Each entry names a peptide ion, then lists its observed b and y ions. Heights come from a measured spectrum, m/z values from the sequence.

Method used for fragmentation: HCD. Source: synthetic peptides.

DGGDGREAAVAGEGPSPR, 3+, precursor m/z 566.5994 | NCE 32
173.0557 4 b2
175.1190 2 y1
228.6319 9 y4^2
230.0771 3 b3
257.1426 4 y5^2
272.1717 11 y2
345.1041 2 b4
350.1747 1 y7^2
359.2037 6 y3
379.6568 9 b8^2
385.6932 4 y8^2
415.1754 20 b9^2
435.2274 2 y9^2
456.2565 45 y4
464.7096 8 b10^2
500.2281 4 b11^2
513.2780 82 y5
528.7389 2 b12^2
558.2267 2 b6
642.3206 21 y6
677.3471 7 y14^2
687.2693 3 b7
699.3420 93 y7
734.8606 4 y15^2
758.3064 14 b8
763.3713 7 y16^2
770.3792 70 y8
791.8820 1 y17^2
829.3435 100 b9
869.4476 8 y9
928.4119 50 b10
940.4847 1 y10
999.4490 14 b11
1056.4705 11 b12
1185.5131 2 b13
1242.5345 2 b14

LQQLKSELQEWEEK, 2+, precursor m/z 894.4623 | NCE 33
147.1128 21 y1
242.1499 100 b2
276.1554 29 y2
370.2085 77 b3
405.1980 20 y3
483.2926 17 b4
591.2773 36 y4
653.3197 6 y10^2
698.4196 5 b6
720.3199 17 y5
773.8910 11 y12^2
827.4622 6 b7
848.3785 12 y6
961.4625 15 y7
1090.5051 18 y8
1177.5371 72 y9
1197.6473 12 b10
1305.6321 48 y10
1418.7162 23 y11
1546.7748 9 y12

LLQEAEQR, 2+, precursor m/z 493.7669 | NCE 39
175.1190 47 y1
227.1754 21 b2
252.1323 4 y4^2
303.1775 100 y2
355.2340 4 b3
432.2201 24 y3
503.2572 76 y4
632.2998 72 y5
760.3584 89 y6
873.4424 19 y7

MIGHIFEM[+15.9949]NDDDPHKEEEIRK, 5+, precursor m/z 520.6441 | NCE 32
147.1128 10 y1
208.6526 2 y3^2
245.1318 6 b2
303.2139 4 y2
337.6952 1 y5^2
356.8647 6 y8^3
389.2156 87 y9^3
402.2165 2 y6^2
414.7073 2 b7^2
416.2980 10 y3
427.5580 3 y10^3
439.2122 11 b4
465.9003 3 y11^3
466.2640 14 y7^2
488.2250 3 b8^2
504.2426 4 y12^3
534.7935 45 y8^2
542.2569 3 y13^3
545.2465 2 b9^2
545.3406 8 y4
552.2963 6 b5
583.3198 100 y9^2
591.2687 3 y14^3
602.7599 2 b10^2
640.8333 8 y10^2
674.3832 9 y5
698.3468 21 y11^2
699.3647 13 b6
755.8602 19 y12^2
803.4258 20 y6
812.8817 15 y13^2
828.4073 5 b7
886.3994 2 y14^2
931.5208 15 y7
975.4427 2 b8
1165.6324 3 y9

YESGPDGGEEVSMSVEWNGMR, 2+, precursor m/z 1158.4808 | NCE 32
175.1190 10 y1
293.1132 11 b2
306.1594 2 y2
363.1809 14 y3
380.1452 3 b3
477.2238 18 y4
649.2464 4 b6
663.3032 34 y5
792.3458 45 y6
891.4141 15 y7
892.3319 3 b9
940.4011 12 y17^2
968.9118 4 y18^2
978.4462 38 y8
1021.3745 3 b10
1109.4867 28 y9
1120.4429 2 b11
1196.5187 100 y10
1295.5872 34 y11
1424.6296 29 y12
1553.6722 15 y13
1610.6937 13 y14
1667.7152 23 y15
1782.7422 4 y16
1879.7949 3 y17

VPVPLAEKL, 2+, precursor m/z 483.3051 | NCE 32
132.1019 3 y1
197.1284 72 b2
260.1969 11 y2
296.1969 9 b3
335.7103 36 y6^2
385.2445 2 y7^2
389.2395 6 y3
433.7709 8 y8^2
460.2766 13 y4
573.3607 6 y5
670.4134 100 y6
706.4134 1 b7
769.4818 12 y7
866.5346 10 y8

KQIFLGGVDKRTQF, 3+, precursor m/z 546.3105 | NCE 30
166.0863 13 y1
257.1608 10 b2
340.1979 29 y5^2
344.2130 3 b6^2
370.2449 10 b3
397.7114 13 y6^2
447.2456 3 y7^2
475.7563 10 y8^2
504.2671 32 y9^2
517.3133 13 b4
551.2936 13 y4
560.8091 35 y10^2
630.3973 6 b5
634.3433 58 y11^2
679.3886 23 y5
690.8853 100 y12^2
736.4226 3 b13^2
744.4403 16 b7
754.9146 71 y13^2
794.4155 29 y6
950.5054 6 y8
958.5356 6 b9
1007.5269 19 y9
1120.6110 6 y10
1267.6793 6 y11

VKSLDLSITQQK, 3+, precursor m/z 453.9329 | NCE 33
147.1128 8 y1
228.1707 9 b2
252.6425 4 y4^2
272.1605 3 b5^2
275.1714 24 y2
309.1845 3 y5^2
315.2027 4 b3
328.7025 1 b6^2
372.2185 2 b7^2
403.2299 9 y3
428.2867 3 b4
504.2776 100 y4
543.3137 27 b5
617.3617 32 y5
630.8615 1 y11^2
656.3978 8 b6
704.3937 23 y6
743.4298 11 b7
817.4778 1 y7
932.5048 1 y8

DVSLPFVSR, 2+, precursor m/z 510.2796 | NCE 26
215.1026 23 b2
262.1510 2 y2
302.1347 19 b3
303.1739 17 y5^2
359.7159 3 y6^2
415.2187 3 b4
508.2878 3 y4
605.3406 100 y5
718.4246 8 y6
805.4567 55 y7

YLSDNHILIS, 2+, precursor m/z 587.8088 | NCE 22
106.0499 8 y1
219.1339 27 y2
277.1547 41 b2
332.2180 3 y3
422.2034 6 b7^2
478.7455 48 b8^2
535.2875 56 b9^2
811.4308 3 y7
843.3995 13 b7
898.4629 99 y8
956.4836 100 b8
1011.5469 7 y9
1069.5676 15 b9

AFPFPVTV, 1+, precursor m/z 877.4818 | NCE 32
219.1128 12 b2
219.1339 24 y2
316.1656 23 b3
415.2551 100 y4
463.2340 7 b4
560.2867 3 b5
562.3235 9 y5
659.3763 39 y6
806.4447 3 y7

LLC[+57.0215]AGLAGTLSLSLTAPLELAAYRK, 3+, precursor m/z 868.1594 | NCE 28
147.1128 5 y1
227.1754 38 b2
387.2061 48 b3
515.2646 29 b5
530.8111 14 y9^2
608.3515 14 y5
628.3487 19 b6
699.3858 10 b7
721.4355 14 y6
816.9696 14 y15^2
850.4781 24 y7
924.0355 19 y17^2
952.5462 86 y18^2
988.0648 76 y19^2
1044.6068 29 y20^2
1060.6150 100 y9
1073.1176 57 y21^2
1108.6361 43 y22^2
1131.6521 38 y10
1232.6997 48 y11
1345.7838 19 y12
1432.8158 29 y13
1632.9319 10 y15

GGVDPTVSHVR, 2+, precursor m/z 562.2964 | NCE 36
115.0502 2 b2
175.1190 11 y1
214.1186 18 b3
274.1874 4 y2
299.1770 1 y5^2
329.1456 9 b4
349.7008 3 y6^2
398.2272 33 y7^2
411.2463 7 y3
455.7407 4 y8^2
498.2783 33 y4
597.3467 28 y5
698.3944 31 y6
795.4471 100 y7
910.4741 15 y8

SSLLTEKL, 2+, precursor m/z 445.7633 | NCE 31
132.1019 28 y1
175.0713 41 b2
260.1969 82 y2
288.1554 20 b3
389.2395 22 y3
401.2395 3 b4
490.2871 94 y4
603.3712 100 y5
716.4553 42 y6
803.4873 8 y7